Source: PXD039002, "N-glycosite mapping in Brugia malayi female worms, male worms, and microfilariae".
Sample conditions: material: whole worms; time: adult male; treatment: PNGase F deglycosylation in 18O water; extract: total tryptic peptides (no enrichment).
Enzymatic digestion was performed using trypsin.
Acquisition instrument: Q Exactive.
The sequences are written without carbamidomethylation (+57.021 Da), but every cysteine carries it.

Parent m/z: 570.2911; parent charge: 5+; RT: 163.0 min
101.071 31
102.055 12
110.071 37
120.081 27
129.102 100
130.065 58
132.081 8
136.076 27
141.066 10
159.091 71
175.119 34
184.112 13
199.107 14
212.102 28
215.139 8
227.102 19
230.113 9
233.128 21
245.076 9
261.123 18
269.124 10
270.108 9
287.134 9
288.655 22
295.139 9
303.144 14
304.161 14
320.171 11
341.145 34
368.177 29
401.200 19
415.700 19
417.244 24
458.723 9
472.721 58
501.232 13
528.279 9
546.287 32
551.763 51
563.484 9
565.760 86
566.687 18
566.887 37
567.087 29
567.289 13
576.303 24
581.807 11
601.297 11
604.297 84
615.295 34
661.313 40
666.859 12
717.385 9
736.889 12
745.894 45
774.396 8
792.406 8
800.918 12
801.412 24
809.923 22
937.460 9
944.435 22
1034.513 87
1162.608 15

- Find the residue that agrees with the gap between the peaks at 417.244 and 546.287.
  Measured gap 129.043 versus residue mass 129.043: a match to glutamate (E).

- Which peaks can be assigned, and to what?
  Imm-Q 101.071; Imm-E 102.055; Imm-H 110.071; Imm-F 120.081; Imm-Y 136.076; Imm-W 159.091; y1 175.119; internal-PE-28 199.107; internal-GTA-18 212.102; internal-PE 227.102; internal-GTA 230.113; internal-PY-28 233.128; internal-DE 245.076; internal-PY 261.123; y2-17 287.134; b2-17 303.144; y2 304.161; b2 320.171; internal-PEN 341.145; b6^2+ 415.700; y3 417.244; b7^2+ 472.721; y4-18 528.279; y4 546.287; b8^2+ 565.760; precursor-18^5+ 566.687; precursor-17^5+ 566.887; precursor-17^5+ isotope 567.087; precursor-17^5+ 2nd isotope 567.289; a4 576.303; y9^2+ 581.807; b4 604.297; b9^2+ 615.295; y5 661.313; y11^2+ 666.859; y12^2+ 717.385; y13-18^2+ 736.889; y13^2+ 745.894; y6 774.396; y14-18^2+ 800.918; y14-17^2+ 801.412; y14^2+ 809.923; y7 937.460; b7 944.435; y8 1034.513; y9 1162.608

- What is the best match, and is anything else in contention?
  YRFHPENWVQGTAVKPYIDELER
Conf.: 0.99
Alternatives: none

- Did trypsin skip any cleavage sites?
  Yes, 1; the enzyme did not cut after R2.

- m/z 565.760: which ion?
  m/z 565.760 is identified as b8^2+, representing the first 8 residues (YRFHPENW), charge 2+.

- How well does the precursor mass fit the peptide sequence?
  The m/z should be 570.2901 in theory, so the error is +1.8 ppm.